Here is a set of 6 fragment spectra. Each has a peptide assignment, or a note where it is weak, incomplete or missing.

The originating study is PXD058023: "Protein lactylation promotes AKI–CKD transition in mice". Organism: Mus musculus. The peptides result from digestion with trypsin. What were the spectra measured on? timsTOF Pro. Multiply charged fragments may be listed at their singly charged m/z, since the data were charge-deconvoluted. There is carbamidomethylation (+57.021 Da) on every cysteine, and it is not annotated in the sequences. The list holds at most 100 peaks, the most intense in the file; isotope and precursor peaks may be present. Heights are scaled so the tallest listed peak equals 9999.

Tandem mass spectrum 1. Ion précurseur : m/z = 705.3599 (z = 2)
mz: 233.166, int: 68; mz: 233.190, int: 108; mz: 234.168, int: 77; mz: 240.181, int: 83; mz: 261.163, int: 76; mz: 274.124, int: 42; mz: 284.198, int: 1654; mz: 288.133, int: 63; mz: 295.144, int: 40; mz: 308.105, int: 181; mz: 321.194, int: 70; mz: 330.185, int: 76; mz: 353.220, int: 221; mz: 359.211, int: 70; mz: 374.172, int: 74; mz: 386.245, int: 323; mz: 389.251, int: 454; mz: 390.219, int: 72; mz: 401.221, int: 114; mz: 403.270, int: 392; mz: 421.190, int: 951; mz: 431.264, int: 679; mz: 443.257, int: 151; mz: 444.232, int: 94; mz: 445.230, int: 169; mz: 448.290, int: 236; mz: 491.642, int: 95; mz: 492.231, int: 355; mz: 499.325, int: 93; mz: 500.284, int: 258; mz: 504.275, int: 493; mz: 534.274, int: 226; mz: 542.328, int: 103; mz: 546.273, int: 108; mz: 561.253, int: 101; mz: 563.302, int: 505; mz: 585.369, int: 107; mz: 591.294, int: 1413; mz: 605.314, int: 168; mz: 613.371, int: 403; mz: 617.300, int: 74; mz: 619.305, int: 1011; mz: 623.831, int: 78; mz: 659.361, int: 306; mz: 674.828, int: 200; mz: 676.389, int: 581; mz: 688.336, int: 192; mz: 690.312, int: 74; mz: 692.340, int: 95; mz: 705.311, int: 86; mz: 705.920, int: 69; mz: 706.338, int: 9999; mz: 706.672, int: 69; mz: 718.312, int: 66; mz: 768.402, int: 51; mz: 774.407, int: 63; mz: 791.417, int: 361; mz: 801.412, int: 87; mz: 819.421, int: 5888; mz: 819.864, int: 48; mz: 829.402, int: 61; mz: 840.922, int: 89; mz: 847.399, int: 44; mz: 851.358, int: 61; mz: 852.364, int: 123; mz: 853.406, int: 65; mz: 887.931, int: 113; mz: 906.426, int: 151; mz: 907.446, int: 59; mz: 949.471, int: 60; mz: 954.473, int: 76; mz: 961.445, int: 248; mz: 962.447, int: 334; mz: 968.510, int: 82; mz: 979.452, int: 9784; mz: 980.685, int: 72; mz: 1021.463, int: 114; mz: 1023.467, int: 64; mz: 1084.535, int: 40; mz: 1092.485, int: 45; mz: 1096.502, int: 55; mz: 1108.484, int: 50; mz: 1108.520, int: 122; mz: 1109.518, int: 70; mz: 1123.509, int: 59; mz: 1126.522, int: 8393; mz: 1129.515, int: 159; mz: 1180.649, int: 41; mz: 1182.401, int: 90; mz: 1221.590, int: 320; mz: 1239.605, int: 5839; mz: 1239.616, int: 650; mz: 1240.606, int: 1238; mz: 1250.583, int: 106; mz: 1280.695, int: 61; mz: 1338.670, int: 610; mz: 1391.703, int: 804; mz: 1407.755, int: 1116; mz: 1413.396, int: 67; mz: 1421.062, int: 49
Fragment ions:
389.251  y2
504.275  y3
619.305  y4
819.421  y6
979.452  y7
1126.522  y8
1239.605  y9
1338.670  y10
284.198  b3
431.264  b4
591.294  b5
791.417  b7
1021.463  b9
688.336  y5-18
801.412  y6-18
961.445  y7-18
1108.520  y8-18
1221.590  y9-18
403.270  a4
563.302  a5
274.124  int CL
308.105  int FC
421.190  int LFC
534.274  int LFCL
1109.518  y8-18 13C
1240.606  y9 13C
Peptide call: AVLFCLSDDK[+86.0368]R [strong]

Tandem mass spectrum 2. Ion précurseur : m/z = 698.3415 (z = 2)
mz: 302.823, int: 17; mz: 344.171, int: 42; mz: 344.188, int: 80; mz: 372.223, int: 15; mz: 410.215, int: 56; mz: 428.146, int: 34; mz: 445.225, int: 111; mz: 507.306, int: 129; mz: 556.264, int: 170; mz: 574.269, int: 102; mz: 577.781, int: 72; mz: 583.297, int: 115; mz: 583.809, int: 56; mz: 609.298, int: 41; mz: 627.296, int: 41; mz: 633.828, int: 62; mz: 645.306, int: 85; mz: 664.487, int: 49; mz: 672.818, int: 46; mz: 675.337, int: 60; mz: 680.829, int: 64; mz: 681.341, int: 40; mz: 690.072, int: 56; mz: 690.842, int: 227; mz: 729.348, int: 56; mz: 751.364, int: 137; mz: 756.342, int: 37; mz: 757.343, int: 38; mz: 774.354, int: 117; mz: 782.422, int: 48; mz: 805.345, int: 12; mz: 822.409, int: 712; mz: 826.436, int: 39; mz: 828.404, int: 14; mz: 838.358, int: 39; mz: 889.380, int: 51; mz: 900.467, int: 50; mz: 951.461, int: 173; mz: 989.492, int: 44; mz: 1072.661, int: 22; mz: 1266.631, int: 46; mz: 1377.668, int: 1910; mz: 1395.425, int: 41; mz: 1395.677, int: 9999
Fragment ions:
507.306  y4
751.364  y6
822.409  y7
951.461  y8
583.297  y9^2+
1266.631  y10
633.828  y10^2+
445.225  b3
574.269  b4
645.306  b5
774.354  b6
889.380  b7
556.264  b4-18
627.296  b5-18
756.342  b6-18
1395.677  p
Peptide call: ETK[+86.0368]EAEDGFRK [weak]

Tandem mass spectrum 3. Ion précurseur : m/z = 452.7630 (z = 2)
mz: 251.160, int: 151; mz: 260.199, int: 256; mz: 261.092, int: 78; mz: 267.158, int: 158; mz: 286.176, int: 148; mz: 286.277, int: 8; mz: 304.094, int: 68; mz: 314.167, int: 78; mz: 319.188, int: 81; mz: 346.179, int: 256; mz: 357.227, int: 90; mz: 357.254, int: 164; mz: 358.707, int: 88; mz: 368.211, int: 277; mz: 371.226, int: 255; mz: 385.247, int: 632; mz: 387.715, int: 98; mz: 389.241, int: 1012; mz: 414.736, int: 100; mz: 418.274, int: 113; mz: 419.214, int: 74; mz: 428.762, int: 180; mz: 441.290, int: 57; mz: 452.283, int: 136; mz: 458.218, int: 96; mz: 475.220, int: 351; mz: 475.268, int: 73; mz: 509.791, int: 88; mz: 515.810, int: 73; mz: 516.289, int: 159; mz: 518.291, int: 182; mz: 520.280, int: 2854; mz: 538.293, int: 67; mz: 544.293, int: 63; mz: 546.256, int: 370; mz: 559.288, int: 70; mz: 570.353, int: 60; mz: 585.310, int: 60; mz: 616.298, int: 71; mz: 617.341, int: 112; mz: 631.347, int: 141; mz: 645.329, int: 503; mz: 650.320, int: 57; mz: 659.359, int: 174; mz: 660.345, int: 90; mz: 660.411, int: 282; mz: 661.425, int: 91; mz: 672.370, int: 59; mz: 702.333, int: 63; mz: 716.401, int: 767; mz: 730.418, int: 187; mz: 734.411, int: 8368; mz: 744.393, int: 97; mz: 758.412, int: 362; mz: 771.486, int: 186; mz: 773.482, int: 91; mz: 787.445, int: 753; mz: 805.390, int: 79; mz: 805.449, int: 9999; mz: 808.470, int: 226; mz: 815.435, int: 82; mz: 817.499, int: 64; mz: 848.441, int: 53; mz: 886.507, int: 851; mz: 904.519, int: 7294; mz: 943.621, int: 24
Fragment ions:
260.199  y2
389.241  y3
520.280  y4
734.411  y5
805.449  y6
385.247  b3
516.289  b4
645.329  b5
758.412  b6
371.226  y3-18
716.401  y5-18
358.707  y5-18^2+
787.445  y6-18
368.211  b3-17
314.167  b5-18^2+
357.254  a3
730.418  a6
904.519  p
261.092  int ME
286.176  int AK[+86.0368]
346.179  int K[+86.0368]M
475.220  int K[+86.0368]ME
Peptide call: VAK[+86.0368]MELK [strong]

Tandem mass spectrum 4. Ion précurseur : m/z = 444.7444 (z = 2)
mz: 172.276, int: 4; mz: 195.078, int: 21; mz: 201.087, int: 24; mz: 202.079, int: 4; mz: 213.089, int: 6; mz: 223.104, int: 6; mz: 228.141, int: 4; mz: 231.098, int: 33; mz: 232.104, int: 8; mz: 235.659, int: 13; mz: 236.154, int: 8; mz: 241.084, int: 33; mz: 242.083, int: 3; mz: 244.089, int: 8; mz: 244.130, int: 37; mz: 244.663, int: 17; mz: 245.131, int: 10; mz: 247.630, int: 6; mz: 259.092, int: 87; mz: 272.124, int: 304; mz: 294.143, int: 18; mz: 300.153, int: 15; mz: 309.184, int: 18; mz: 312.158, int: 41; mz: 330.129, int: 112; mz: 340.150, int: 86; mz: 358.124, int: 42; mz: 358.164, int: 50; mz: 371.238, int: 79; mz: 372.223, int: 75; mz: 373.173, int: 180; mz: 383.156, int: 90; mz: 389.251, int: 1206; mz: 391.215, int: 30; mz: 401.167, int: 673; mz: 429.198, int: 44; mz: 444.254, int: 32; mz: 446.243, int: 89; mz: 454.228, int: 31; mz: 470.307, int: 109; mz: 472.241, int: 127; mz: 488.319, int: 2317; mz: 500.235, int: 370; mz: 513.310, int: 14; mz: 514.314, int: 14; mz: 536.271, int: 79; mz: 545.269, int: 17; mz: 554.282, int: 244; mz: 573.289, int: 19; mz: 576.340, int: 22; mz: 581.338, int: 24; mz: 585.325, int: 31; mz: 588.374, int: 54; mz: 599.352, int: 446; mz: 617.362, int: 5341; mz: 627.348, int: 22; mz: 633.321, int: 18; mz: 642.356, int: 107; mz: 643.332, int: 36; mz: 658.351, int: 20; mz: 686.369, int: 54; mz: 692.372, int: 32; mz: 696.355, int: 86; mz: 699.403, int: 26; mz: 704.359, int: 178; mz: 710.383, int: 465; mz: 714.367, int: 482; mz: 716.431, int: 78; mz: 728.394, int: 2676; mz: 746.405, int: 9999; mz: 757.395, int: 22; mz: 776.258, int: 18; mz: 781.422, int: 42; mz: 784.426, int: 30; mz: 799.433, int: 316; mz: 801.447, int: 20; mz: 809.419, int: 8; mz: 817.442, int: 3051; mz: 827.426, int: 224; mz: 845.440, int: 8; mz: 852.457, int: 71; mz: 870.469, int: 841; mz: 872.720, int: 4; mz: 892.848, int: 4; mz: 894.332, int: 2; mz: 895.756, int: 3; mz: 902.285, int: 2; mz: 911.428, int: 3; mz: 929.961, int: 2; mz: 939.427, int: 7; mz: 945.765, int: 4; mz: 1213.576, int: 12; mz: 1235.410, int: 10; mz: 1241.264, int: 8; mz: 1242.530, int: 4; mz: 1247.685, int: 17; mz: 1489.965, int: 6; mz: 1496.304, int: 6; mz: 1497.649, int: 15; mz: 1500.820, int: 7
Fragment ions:
389.251  y2
488.319  y3
617.362  y4
309.184  y4^2+
746.405  y5
817.442  y6
272.124  b3
401.167  b4
500.235  b5
714.367  b6
371.238  y2-18
372.223  y2-17
470.307  y3-18
599.352  y4-18
728.394  y5-18
799.433  y6-18
383.156  b4-18
696.355  b6-18
244.130  a3
373.173  a4
472.241  a5
686.369  a6
201.087  int AE
231.098  int EE-28
241.084  int EE-18
259.092  int EE
330.129  int AEE
429.198  int AEEV
232.104  int EE-28 13C
245.131  a3 13C
Peptide call: AAEEVK[+86.0368]R [strong]

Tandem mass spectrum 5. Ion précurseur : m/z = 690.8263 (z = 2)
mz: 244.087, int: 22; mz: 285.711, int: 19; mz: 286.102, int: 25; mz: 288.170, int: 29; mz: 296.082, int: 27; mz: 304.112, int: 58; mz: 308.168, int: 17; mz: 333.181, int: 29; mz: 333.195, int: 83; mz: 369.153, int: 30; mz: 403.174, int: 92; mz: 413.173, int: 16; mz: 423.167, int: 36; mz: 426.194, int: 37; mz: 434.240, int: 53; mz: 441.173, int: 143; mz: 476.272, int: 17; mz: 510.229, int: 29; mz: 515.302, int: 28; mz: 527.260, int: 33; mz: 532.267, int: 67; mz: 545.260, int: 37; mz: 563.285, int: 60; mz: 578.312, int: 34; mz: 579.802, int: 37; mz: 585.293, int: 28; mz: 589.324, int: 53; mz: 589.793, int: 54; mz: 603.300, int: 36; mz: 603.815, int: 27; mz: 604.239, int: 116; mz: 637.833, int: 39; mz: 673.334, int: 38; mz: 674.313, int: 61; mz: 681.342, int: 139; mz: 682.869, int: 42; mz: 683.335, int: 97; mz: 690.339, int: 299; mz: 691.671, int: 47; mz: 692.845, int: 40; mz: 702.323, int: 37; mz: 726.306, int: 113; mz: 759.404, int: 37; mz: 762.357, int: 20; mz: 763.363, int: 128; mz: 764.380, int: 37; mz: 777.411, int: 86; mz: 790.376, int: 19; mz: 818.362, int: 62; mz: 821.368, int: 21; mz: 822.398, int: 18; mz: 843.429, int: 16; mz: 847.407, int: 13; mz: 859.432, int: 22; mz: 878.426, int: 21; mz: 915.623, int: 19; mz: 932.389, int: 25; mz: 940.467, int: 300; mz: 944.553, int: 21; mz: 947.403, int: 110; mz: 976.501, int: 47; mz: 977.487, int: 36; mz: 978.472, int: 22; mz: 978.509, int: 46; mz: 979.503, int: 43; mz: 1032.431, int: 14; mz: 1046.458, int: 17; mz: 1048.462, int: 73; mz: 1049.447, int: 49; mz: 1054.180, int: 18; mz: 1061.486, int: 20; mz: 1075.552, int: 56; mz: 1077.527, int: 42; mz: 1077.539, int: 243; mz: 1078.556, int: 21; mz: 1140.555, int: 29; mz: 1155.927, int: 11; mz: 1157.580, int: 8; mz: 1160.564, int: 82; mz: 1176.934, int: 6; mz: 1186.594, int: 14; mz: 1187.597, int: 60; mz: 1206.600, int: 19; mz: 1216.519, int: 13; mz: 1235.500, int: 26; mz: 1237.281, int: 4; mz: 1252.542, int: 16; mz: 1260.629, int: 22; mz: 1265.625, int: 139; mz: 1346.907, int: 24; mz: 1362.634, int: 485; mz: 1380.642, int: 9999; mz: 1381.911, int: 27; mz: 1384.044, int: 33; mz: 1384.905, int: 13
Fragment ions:
333.195  y2
434.240  y3
563.285  y4
777.411  y5
940.467  y6
1077.539  y7
589.793  y8^2+
1265.625  y9
304.112  b3
441.173  b4
604.239  b5
818.362  b6
947.403  b7
1048.462  b8
759.404  y5-18
1160.564  y8-18
286.102  b3-18
423.167  b4-18
1216.519  b9-18
790.376  a6
1380.642  p
Peptide call: DSTHYK[+86.0368]ETWK [weak]

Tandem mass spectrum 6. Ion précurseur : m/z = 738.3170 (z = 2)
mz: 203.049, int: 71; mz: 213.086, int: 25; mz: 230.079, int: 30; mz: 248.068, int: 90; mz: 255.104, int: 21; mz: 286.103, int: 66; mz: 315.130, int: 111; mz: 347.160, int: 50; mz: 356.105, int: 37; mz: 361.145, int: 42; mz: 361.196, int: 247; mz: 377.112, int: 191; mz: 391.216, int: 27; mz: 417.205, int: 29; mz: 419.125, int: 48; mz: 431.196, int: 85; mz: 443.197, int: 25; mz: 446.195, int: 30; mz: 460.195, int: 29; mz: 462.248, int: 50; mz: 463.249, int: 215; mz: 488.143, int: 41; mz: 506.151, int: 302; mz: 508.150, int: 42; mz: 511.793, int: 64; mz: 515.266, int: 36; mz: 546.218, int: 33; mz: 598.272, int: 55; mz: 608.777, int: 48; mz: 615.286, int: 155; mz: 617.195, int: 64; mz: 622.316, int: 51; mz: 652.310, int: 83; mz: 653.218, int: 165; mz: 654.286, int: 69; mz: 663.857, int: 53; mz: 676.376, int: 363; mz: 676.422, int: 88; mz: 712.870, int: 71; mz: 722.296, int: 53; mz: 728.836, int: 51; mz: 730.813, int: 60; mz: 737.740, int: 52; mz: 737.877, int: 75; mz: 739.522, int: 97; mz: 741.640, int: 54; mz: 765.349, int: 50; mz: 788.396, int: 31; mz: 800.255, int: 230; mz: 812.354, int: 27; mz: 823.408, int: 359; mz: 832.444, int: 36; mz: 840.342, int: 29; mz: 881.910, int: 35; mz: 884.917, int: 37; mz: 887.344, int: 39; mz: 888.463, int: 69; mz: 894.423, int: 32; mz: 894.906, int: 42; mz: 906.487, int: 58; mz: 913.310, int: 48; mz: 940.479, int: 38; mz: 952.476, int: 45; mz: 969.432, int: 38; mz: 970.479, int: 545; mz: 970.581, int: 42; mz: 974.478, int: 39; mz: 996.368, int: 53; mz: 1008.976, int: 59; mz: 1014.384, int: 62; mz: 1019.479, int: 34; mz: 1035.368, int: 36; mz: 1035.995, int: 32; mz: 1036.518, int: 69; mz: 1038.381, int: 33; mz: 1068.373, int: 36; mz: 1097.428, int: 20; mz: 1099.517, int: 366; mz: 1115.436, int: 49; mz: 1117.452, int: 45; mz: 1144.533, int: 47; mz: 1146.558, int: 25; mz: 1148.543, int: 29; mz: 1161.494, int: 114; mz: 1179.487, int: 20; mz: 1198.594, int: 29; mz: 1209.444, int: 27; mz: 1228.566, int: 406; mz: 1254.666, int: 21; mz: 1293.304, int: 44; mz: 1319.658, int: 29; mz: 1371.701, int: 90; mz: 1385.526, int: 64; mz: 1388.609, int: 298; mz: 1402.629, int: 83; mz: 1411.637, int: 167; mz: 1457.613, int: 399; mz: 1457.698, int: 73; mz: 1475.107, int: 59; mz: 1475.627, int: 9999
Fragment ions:
361.196  y2
462.248  y3
676.376  y4
823.408  y5
970.479  y6
1099.517  y7
1228.566  y8
1388.609  y9
248.068  b2
377.112  b3
506.151  b4
653.218  b5
800.255  b6
1014.384  b7
1115.436  b8
952.476  y6-18
488.143  b4-18
996.368  b7-18
1097.428  b8-18
1475.627  p
Peptide call: SCEEFM[+15.9949]K[+86.0368]TWR [strong]